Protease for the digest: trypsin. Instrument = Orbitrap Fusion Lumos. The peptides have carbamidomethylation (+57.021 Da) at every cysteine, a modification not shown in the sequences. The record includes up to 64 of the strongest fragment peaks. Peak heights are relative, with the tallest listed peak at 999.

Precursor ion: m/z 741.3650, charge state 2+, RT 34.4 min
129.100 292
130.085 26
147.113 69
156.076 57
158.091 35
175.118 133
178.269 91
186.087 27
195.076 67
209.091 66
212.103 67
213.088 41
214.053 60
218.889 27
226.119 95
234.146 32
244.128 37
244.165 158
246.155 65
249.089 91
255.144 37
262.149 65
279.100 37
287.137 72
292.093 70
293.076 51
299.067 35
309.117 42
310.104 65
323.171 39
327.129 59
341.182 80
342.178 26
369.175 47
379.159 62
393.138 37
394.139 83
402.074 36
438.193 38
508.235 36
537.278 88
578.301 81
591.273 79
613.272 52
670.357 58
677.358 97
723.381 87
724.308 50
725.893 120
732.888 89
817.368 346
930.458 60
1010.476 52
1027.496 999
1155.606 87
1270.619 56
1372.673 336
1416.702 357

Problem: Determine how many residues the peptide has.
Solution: 13 amino acid residues.

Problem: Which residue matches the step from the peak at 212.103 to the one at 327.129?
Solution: Delta = 115.026; match: aspartate (D) (residue mass 115.027).

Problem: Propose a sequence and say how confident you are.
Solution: NPDKPLPEESEAR
Chance of being right: 99%
Close rivals: n/a

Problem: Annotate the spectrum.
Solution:
175.12,y1
246.16,y2
591.27,y5
817.37,y7
930.46,y8
1027.50,y9
1155.61,y10
578.30,y10^2
1270.62,y11
212.10,b2
327.13,b3
158.09,y1-NH3
1010.48,y9-NH3
195.08,b2-NH3
309.12,b3-H2O
310.10,b3-NH3
438.19,b4-NH3
213.09,internal PD
244.13,internal DK
341.18,internal PDK

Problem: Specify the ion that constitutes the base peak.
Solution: Identity of m/z 1027.496: y9 - the last 9 residues (PLPEESEAR), charge 1+.